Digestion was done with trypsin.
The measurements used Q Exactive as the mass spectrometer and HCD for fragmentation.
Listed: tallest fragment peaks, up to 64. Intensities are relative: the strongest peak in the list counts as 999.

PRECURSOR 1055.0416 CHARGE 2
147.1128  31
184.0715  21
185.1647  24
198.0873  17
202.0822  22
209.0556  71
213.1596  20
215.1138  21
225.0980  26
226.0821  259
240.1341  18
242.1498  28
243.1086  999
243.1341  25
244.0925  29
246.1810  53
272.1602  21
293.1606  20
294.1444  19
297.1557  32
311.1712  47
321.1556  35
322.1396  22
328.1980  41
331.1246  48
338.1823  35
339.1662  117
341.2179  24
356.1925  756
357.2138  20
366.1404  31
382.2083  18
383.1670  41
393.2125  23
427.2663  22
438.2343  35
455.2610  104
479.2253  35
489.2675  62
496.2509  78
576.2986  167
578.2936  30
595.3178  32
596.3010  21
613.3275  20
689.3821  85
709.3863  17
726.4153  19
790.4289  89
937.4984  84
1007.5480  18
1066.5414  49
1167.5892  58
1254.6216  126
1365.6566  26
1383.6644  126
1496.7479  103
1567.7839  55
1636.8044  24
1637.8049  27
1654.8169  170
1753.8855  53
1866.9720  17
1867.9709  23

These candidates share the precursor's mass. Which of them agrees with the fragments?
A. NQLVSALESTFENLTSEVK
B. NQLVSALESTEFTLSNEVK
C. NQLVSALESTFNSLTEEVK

Final answer: B, NQLVSALESTEFTLSNEVK. How many b and y ions does each candidate match? 17 for A, 21 for B and 16 for C.

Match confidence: 0.99
Interpreted peaks: y1 147.1128, y2 246.1810, y4 489.2675, y5 576.2986, y6 689.3821, y7 790.4289, y8 937.4984, y9 1066.5414, y10 1167.5892, y11 1254.6216, y12 1383.6644, y13 1496.7479, y14 1567.7839, y15 1654.8169, y16 1753.8855, y17 1866.9720, b2 243.1086, b3 356.1925, b4 455.2610, b6 613.3275, b7 726.4153, y3-H2O 357.2138, y12-H2O 1365.6566, y15-H2O 1636.8044, b2-H2O 225.0980, b2-NH3 226.0821, b3-H2O 338.1823, b3-NH3 339.1662, b4-NH3 438.2343, b6-H2O 595.3178, b6-NH3 596.3010, b7-NH3 709.3863, a2 215.1138, a3 328.1980, a4 427.2663, SN-H2O internal 184.0715, LV-CO internal 185.1647, SN internal 202.0822, LV internal 213.1596, QL internal 242.1498, LE internal 243.1341, NE internal 244.0925, SAL internal 272.1602, SNE internal 331.1246, QLV internal 341.2179, y15-H2O isotope 1637.8049, y17 isotope 1867.9709